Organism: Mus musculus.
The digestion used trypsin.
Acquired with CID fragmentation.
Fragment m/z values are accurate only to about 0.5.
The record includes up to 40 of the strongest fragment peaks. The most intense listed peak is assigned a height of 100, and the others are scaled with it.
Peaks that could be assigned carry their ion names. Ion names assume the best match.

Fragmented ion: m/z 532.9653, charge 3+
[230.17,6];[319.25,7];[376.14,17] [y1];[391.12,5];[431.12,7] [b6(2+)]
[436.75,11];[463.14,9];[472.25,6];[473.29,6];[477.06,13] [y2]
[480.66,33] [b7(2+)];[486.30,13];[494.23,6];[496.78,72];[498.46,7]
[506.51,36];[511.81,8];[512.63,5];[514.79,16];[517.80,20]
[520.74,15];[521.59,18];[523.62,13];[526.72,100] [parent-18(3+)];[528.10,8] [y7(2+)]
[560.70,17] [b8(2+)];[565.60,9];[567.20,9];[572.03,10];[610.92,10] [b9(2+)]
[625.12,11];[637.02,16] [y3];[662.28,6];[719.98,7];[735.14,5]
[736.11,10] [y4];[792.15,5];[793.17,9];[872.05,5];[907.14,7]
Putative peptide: [TMT6plex]-TPNTFAVC[Carbamidomethyl]TK[TMT6plex], confident, 98%
Chemical formula: C65[13C]8H119N15[15N]2O20S
Bonds covered: 5 of 9
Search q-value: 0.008